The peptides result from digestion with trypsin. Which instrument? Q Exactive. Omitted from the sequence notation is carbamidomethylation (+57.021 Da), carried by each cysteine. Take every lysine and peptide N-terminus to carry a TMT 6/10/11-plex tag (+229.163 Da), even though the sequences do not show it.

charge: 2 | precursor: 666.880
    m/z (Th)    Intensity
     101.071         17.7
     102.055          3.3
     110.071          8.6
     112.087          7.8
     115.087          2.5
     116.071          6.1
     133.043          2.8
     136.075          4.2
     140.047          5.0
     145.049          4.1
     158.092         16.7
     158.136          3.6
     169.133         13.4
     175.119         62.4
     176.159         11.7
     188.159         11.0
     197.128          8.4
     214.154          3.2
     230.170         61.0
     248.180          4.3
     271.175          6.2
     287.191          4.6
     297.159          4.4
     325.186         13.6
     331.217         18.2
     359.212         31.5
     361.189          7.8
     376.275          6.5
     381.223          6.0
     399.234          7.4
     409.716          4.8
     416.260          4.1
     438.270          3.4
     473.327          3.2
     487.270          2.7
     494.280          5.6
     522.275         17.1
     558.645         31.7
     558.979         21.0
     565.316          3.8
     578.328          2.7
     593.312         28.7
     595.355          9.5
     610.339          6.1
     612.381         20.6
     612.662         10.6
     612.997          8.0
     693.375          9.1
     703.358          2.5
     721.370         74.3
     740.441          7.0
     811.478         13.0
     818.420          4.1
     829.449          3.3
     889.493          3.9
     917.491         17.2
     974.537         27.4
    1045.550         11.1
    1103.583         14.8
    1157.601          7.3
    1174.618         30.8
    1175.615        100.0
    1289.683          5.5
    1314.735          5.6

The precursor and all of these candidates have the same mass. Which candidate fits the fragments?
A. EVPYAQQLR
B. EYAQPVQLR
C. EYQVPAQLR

Candidate B, EYAQPVQLR. The b and y ions that match come to 6 for A, 13 for B and 8 for C.

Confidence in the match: confident
What each peak is:
175.119: y1
416.260: y3
612.381: y5
740.441: y6
811.478: y7
974.537: y8
359.212: b1
522.275: b2
593.312: b3
721.370: b4
818.420: b5
917.491: b6
1045.550: b7
158.092: y1-NH3
271.175: y2-NH3
399.234: y3-NH3
595.355: y5-NH3
703.358: b4-H2O
331.217: a1
494.280: a2
565.316: a3
693.375: a4
889.493: a6
169.133: int. PV-CO
197.128: int. PV
325.186: int. QPV
438.270: int. PVQL
101.071: Imm-Q
102.055: Imm-E
112.087: Imm-R-NH3
136.075: Imm-Y
230.170: cleaved tag